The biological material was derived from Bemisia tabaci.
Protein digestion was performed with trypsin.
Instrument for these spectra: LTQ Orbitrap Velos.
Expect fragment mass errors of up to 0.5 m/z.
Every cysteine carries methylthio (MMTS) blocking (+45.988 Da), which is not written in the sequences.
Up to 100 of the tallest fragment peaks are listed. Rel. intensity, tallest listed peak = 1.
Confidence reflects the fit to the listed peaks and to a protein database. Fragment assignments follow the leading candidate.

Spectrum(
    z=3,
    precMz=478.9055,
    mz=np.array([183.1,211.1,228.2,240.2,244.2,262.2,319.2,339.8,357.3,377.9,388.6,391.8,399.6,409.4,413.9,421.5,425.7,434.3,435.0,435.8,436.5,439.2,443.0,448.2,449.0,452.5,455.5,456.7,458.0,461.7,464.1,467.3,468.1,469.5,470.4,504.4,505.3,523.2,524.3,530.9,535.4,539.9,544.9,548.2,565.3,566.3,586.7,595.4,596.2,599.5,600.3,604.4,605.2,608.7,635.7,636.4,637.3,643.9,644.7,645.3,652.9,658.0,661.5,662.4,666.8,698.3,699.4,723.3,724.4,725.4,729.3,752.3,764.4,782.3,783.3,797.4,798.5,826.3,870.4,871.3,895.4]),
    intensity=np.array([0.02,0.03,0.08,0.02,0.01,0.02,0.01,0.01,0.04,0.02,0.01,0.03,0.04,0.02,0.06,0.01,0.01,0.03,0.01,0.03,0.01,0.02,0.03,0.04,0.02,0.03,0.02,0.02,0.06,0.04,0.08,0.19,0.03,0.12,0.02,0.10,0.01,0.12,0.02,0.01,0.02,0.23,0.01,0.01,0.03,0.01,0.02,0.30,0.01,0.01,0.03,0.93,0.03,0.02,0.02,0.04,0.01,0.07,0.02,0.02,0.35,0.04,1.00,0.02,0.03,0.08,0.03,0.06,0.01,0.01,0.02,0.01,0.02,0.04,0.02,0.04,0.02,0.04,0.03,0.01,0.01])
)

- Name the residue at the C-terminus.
  K, lysine.

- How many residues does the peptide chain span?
  Residue count: 12.

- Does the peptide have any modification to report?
  No, nothing to report.

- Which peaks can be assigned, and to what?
  y4 (523.2) | y5 (636.4) | y6 (723.3) | y7 (870.4) | y8^2+ (504.4) | y9^2+ (539.9) | y10^2+ (604.4) | y11^2+ (661.5) | b2 (228.2) | b3 (357.3) | b5 (565.3) | y10-H2O^2+ (595.4) | b2-NH3 (211.1) | y4 M+1 (524.3) | b5 M+1 (566.3) | y5 M+1 (637.3) | y6 M+1 (724.4) | y7 M+1 (871.3)

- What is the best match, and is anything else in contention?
  LNEAHFSINFDK (prob. 99%)

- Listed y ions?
  y4, y5, y6, y7, y8, y9, y10 and y11.